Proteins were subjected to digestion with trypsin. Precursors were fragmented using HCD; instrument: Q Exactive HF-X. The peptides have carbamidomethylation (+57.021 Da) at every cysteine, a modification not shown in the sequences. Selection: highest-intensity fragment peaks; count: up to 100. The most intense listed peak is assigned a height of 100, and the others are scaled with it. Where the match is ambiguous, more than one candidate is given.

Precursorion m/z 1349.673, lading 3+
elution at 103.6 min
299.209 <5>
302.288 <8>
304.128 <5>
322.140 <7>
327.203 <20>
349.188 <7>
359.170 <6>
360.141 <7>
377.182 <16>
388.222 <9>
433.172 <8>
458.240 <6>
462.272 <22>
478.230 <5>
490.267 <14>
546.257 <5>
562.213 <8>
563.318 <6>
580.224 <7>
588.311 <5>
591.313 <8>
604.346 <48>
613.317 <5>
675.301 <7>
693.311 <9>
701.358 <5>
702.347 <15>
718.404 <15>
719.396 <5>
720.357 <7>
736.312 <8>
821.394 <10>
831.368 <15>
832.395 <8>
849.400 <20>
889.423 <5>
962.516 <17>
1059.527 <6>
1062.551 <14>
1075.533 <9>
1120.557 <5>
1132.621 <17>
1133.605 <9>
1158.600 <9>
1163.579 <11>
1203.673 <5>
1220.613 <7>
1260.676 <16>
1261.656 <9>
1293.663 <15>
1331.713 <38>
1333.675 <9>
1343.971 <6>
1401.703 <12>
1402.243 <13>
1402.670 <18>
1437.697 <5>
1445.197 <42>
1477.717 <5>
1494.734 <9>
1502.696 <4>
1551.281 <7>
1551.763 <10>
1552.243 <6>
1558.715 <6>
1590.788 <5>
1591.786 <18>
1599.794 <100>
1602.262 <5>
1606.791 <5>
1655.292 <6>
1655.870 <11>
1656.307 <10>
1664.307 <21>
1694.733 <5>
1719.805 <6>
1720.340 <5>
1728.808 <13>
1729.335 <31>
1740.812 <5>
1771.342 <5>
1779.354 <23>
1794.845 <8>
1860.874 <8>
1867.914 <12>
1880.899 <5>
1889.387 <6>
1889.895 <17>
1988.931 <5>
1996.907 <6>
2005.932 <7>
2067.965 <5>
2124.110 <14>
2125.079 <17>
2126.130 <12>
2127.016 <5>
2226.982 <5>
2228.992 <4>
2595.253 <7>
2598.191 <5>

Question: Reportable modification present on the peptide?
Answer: No reportable modification.

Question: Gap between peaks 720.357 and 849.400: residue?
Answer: That is a gap of 129.043, so it matches glutamate (E) (residue mass 129.043).

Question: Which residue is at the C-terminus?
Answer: Lysine, symbol K.

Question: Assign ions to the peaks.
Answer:
ion	m/z
y30^2	1599.79
y5	604.35
y27^2	1445.20
y13	1331.71
y33^2	1779.35
a5	462.27
y31^2	1664.31
b4	327.20
b8	849.40
y10	1132.62
y35^2 isotope	1889.90
y8	962.52
y12	1260.68
b7-H2O	702.35
y24^2	1293.66
y20^2	1062.55
b5	490.27
y20	2124.11
y26^2	1401.70
y22^2	1163.58
b32-H2O^2	1656.31
b11	1158.60
y28^2	1494.73
b20-NH3^2	1075.53
y34^2	1860.87
b6	591.31
internal GYT	322.14
y29^2	1551.28
b7	720.36
internal TEE	360.14
b10	1059.53
internal DSR	359.17
y35^2	1889.39
a6	563.32
internal PNFV	458.24
parent-NH3^3	1343.97
y35-NH3^2	1880.90
a4	299.21
y6-NH3	701.36
b29-H2O^2	1477.72
y32-NH3^2	1720.34
b15-H2O	1590.79
y11	1203.67
internal GYT-H2O	304.13
internal PLVSTD	613.32

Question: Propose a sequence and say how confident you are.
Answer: GVIGYTEEPLVSTDFISDSRSSIFDAGAGIMLNPNFVK (secure, 99%)

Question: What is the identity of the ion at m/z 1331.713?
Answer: Assignment for m/z 1331.713: y13, i.e. the last 13 residues (AGAGIMLNPNFVK), charge 1+.

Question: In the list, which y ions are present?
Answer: y5, y8, y10, y11, y12, y13, y20, y22, y24, y26, y27, y28, y29, y30, y31, y33, y34 and y35.

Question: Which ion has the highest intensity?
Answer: Peak at m/z 1599.794, assigned y30^2: the last 30 residues (PLVSTDFISDSRSSIFDAGAGIMLNPNFVK), charge 2+.

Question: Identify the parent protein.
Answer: Glyceraldehyde-3-phosphate dehydrogenase (GAP, D7FSU9), residues 315 to 352.